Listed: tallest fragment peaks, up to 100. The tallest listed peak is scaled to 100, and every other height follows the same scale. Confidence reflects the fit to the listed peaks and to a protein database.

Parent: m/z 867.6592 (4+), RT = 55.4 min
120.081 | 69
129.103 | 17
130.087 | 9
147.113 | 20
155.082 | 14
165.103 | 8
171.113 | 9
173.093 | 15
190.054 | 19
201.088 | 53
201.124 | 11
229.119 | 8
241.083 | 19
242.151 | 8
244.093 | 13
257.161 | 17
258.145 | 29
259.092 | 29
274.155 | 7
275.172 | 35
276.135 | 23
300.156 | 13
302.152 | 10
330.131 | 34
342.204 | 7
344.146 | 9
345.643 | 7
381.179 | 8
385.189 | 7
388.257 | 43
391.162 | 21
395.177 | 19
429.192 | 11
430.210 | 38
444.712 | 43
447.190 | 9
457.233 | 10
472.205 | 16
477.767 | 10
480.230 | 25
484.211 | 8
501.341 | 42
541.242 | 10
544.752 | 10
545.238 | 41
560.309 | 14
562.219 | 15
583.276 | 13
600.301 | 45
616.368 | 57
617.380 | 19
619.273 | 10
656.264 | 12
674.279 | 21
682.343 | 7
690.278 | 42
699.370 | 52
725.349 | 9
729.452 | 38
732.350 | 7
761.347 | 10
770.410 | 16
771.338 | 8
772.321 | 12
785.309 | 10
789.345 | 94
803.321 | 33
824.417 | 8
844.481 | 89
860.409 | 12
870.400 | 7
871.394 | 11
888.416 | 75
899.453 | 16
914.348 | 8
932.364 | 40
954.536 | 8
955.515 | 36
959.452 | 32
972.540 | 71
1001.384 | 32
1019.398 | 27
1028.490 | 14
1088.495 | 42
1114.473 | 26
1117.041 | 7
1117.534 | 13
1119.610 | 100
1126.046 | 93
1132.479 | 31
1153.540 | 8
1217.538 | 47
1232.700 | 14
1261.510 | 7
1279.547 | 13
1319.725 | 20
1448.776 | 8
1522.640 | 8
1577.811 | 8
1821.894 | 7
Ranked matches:
  [Acetyl]-M[Oxidation]KEDQVVAEEPGFQDEEESLFQDIDLLQK, probability 99%
Mods: acetylation on the N-terminus and oxidation on M1
Chemical formula: C150H231N35O57S
Calculated mass: 3466.5974 Da
From protein: Meiotic recombination protein DMC1/LIM15 homolog (DMC1, Q14565)
Protein positions: 1-29
Order not shown by the fragments: K2-E3, P11-Q14, D15-E16
Assignments: {"y1": 147.113, "y2": 275.172, "y3": 388.257, "y4": 501.341, "y5": 616.368, "y6": 729.452, "y7": 844.481, "y8": 972.540, "y9": 1119.610, "y9(2+)": 560.309, "y10": 1232.700, "y11": 1319.725, "y12": 1448.776, "y13": 1577.811, "y15": 1821.894, "y19(2+)": 1126.046, "b1": 190.054, "b3": 447.190, "b4": 562.219, "b5": 690.278, "b5(2+)": 345.643, "b6": 789.345, "b6(2+)": 395.177, "b7": 888.416, "b7(2+)": 444.712, "b8": 959.452, "b8(2+)": 480.230, "b9": 1088.495, "b9(2+)": 544.752, "b10": 1217.538, "y1-H2O": 129.103, "y1-NH3": 130.087, "y2-H2O": 257.161, "y2-NH3": 258.145, "y8-H2O": 954.536, "y8-NH3": 955.515, "y8-H2O(2+)": 477.767, "y19-H2O(2+)": 1117.041, "y19-NH3(2+)": 1117.534, "b6-CH4SO": 725.349, "b6-H2O": 771.338, "b6-NH3": 772.321, "b7-CH4SO": 824.417, "b7-H2O": 870.400, "b7-NH3": 871.394, "b10-CH4SO": 1153.540, "a6": 761.347, "int. PG": 155.082, "int. VA": 171.113, "int. AE-CO": 173.093, "int. AE": 201.088, "int. SL": 201.124, "int. DI": 229.119, "int. EE-H2O": 241.083, "int. LQ": 242.151, "int. DQ": 244.093, "int. EE": 259.092, "int. FQ": 276.135, "int. VAE": 300.156, "int. PGF": 302.152, "int. AEE": 330.131, "int. IDL": 342.204, "int. DID": 344.146, "int. FQD": 391.162, "int. PGFQ": 430.210, "int. DIDL": 457.233, "int. EDQV": 472.205, "int. PGFQD": 545.238, "int. PGFQDE": 674.279, "imm(F)": 120.081}

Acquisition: Sample: Homo sapiens. The sample was digested using trypsin. Ions fragmented via HCD.